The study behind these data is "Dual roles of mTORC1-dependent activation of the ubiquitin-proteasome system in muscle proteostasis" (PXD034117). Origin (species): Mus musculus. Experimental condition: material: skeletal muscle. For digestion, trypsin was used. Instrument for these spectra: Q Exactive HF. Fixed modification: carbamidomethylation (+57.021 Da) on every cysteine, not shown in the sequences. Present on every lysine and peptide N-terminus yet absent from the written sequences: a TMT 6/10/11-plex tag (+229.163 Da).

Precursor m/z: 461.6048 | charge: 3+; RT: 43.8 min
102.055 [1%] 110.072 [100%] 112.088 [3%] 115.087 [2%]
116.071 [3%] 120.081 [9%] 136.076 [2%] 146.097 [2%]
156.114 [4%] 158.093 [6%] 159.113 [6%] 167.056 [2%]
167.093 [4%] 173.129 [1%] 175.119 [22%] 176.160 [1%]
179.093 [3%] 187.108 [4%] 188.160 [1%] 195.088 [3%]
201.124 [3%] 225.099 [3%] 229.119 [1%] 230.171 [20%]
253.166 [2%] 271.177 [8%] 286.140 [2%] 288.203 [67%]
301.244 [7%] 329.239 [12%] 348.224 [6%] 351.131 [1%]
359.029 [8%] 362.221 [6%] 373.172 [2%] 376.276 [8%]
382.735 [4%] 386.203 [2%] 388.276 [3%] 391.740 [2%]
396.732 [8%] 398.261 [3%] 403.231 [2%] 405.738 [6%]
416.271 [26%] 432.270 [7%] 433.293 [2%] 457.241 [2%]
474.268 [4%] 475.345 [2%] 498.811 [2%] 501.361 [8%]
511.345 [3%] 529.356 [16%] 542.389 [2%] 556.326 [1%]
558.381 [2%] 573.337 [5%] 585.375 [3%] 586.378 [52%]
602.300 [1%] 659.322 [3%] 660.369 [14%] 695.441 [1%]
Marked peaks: 175.119 is y1, 288.203 is y2, 403.231 is y3, 474.268 is y4, 573.337 is y5, 660.369 is y6, 329.239 is b1, 416.271 is b2, 529.356 is b3, 586.378 is b4, 362.221 is b5 2+, 405.738 is b6 2+, 158.093 is y1-NH3, 271.177 is y2-NH3, 386.203 is y3-NH3, 457.241 is y4-NH3, 398.261 is b2-H2O, 511.345 is b3-H2O, 396.732 is b6-H2O 2+, 301.244 is a1, 388.276 is a2, 501.361 is a3, 558.381 is a4, 159.113 is int. SV-CO, 167.093 is int. GH-CO, 173.129 is int. SL-CO, 187.108 is int. SV, 195.088 is int. GH, 201.124 is int. SL, 225.099 is int. HS, 229.119 is int. DL, 286.140 is int. VAD, 373.172 is int. SVAD, 110.072 is Imm-H, 112.088 is Imm-R-NH3, 230.171 is cleaved tag
Top hit: VSLGHSVADLR - secure, 99%
Theoretical neutral mass: 1381.7881 Da
Error: +3.3 ppm
Share of listed intensity explained: 84%
Bond coverage: 10 of 10
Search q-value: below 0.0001
Protein match: N-acetylglucosamine-6-phosphate deacetylase (Amdhd2, Q8JZV7)
Species: Mus musculus
Observed mass: 1381.793 Da
Residues the ladder does not order: none